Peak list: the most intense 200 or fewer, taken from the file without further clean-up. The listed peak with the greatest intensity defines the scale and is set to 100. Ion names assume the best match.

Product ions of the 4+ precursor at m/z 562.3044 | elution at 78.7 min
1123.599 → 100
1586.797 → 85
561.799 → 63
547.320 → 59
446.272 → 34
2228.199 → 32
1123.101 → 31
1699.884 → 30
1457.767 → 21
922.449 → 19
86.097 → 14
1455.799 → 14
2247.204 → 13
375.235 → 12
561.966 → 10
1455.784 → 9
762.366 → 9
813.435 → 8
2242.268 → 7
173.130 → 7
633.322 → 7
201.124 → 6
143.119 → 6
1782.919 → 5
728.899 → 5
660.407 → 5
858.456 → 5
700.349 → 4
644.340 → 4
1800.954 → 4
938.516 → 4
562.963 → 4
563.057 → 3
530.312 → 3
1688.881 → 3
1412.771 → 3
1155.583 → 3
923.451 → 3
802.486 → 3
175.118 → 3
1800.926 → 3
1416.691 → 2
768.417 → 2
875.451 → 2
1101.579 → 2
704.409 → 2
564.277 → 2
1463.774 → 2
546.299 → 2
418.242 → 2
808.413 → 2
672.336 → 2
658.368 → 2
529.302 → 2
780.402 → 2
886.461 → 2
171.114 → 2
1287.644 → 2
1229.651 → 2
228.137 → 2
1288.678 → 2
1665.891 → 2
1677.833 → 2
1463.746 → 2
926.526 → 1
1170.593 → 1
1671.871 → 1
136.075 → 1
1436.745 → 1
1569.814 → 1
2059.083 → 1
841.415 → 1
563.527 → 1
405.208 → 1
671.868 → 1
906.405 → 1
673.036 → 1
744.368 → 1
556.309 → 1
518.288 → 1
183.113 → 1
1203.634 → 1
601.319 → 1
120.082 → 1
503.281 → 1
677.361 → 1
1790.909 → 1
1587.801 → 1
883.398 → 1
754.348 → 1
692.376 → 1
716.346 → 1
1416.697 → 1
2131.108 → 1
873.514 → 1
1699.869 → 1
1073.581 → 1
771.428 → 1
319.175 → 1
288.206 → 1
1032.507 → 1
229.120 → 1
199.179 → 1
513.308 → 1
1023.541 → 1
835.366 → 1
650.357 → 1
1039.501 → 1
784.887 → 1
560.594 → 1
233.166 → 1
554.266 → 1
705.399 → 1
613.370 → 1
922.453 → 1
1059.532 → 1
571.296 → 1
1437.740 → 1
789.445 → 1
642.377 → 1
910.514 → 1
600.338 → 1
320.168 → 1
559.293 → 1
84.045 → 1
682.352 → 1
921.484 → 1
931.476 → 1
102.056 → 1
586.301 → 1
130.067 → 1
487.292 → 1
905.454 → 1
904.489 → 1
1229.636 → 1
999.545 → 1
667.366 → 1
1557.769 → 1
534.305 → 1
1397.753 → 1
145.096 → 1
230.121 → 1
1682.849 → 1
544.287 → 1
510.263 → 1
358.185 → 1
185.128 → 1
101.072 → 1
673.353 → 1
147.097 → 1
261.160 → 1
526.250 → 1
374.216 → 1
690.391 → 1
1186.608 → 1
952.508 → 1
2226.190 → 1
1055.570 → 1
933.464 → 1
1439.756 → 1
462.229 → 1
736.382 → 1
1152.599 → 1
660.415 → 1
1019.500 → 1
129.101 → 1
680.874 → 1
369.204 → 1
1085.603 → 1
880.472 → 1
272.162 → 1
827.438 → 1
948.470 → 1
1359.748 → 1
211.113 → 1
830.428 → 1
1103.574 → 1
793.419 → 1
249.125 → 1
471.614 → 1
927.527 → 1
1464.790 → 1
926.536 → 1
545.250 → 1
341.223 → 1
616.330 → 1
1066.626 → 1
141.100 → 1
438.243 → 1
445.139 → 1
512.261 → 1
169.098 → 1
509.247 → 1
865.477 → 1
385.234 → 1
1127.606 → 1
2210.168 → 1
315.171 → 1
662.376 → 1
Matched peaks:
175.118,y1+
288.206,y2+
375.235,y3+
446.272,y4+
547.320,y5+
660.407,y6+
789.445,y7+
171.114,b2+
272.162,b3+
704.409,b6+
938.516,b8+
1101.579,b9+
1229.651,b10+
671.868,b11++
1457.767,b12+
1586.797,b13+
1699.884,b14+
1800.926,b15+
529.302,y5-H2O+
771.428,y7-H2O+
886.461,y8-H2O+
999.545,y9-H2O+
1127.606,y10-H2O+
2059.083,y17-NH3+
921.484,b8-NH3+
1439.756,b12-H2O+
784.887,b13-H2O++
1682.849,b14-NH3+
1782.919,b15-H2O+
143.119,a2+
1123.599,p++
173.130,internal-VT-CO
183.113,internal-VT-H2O
201.124,internal-VT
229.120,internal-LD
530.312,internal-YLRP
534.305,internal-TYLR
754.348,internal-PHYQLD
84.045,imm(E-H2O)
86.097,imm(L/I)
101.072,imm(Q)
102.056,imm(E)
136.075,imm(Y)
1587.801,b13+ isotope
Possible identities: {"AVTYLRPHYQLDELTASLR": 0.99}
Formula: C101H160N28O30; Theoretical neutral mass: 2245.1855 Da; Precursor error: +1.3 ppm; Order not shown by the fragments: A1-V2, Y4-R6, P7-H8

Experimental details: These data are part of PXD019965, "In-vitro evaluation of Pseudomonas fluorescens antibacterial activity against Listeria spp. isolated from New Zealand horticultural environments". Sample: Pseudomonas fluorescens. The digestion used trypsin. For these measurements the instrument was TripleTOF 6600.